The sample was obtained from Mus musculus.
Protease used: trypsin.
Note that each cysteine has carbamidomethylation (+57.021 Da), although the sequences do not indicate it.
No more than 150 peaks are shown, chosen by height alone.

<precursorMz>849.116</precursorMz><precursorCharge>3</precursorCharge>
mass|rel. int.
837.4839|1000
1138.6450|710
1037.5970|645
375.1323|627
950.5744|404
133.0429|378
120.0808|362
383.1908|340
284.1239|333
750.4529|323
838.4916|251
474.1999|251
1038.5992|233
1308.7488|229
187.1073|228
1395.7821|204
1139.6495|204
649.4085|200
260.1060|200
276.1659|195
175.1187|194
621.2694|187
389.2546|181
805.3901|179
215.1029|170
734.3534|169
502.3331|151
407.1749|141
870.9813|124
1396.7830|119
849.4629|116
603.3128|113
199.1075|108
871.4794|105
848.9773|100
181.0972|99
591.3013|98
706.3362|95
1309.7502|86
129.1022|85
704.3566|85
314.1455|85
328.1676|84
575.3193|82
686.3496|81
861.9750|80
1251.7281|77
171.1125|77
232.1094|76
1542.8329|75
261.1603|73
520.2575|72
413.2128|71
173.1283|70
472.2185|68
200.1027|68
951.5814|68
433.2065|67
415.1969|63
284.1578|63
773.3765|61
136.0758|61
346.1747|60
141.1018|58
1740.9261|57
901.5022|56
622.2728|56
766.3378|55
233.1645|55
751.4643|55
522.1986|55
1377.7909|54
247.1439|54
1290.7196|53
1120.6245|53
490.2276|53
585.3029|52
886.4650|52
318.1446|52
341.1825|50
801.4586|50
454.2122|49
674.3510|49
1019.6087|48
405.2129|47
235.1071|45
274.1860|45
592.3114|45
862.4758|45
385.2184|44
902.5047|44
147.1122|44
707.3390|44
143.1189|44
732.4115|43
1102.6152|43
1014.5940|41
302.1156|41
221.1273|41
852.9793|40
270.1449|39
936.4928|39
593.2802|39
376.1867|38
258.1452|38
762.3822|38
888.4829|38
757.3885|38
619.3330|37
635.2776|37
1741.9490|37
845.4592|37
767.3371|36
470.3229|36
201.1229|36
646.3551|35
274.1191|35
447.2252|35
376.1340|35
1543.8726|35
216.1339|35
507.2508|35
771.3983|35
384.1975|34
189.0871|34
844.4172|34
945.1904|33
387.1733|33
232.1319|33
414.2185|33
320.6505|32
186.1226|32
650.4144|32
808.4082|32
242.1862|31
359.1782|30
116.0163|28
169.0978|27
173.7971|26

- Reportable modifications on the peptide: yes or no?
  Nope.

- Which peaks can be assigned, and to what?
  837.4839 [y7], 1138.6450 [y10], 1037.5970 [y9], 375.1323 [b3], 950.5744 [y8], 133.0429 [immonium C(cam)], 120.0808 [immonium F], 750.4529 [y6], 838.4916 [y7 13C], 474.1999 [b4], 1038.5992 [y9 13C], 1308.7488 [y12], 187.1073 [a2], 1395.7821 [y13], 1139.6495 [y10 13C], 649.4085 [y5], 260.1060 [internal-VC], 276.1659 [y2], 175.1187 [y1], 621.2694 [b5], 389.2546 [y3], 805.3901 [b7], 215.1029 [b2], 734.3534 [b6], 502.3331 [y4], 407.1749 [internal-CVF], 870.9813 [y16++], 1396.7830 [y13 13C], 603.3128 [internal-PTFSGL], 199.1075 [internal-PT], 871.4794 [y16++ 13C], 181.0972 [internal-PT-H2O], 1309.7502 [y12 13C], 328.1676 [internal-PTF-H2O], 861.9750 [y16-H2O++], 1251.7281 [y11], 171.1125 [internal-GL], 232.1094 [internal-VC-CO], 261.1603 [internal-FL], 520.2575 [internal-CVFL], 173.1283 [internal-SI-CO], 951.5814 [y8 13C], 433.2065 [internal-PTFS], 346.1747 [internal-PTF], 141.1018 [internal-AP-CO], 622.2728 [b5 13C], 233.1645 [internal-FL-CO], 247.1439 [internal-VF], 1120.6245 [y10-H2O], 490.2276 [internal-PTFSG], 405.2129 [internal-FSGL], 235.1071 [internal-FS], 862.4758 [y16-H2O++ 13C], 143.1189 [internal-GL-CO], 270.1449 [internal-APT], 258.1452 [internal-SGL], 201.1229 [internal-SI], 376.1340 [b3 13C], 189.0871 [internal-TS], 186.1226 [y3-H2O++], 650.4144 [y5 13C], 169.0978 [internal-AP]

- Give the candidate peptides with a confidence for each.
  DVCVFLAPTFSGLTSISTFLLTR
Certainty: 0.99
Runners-up: none close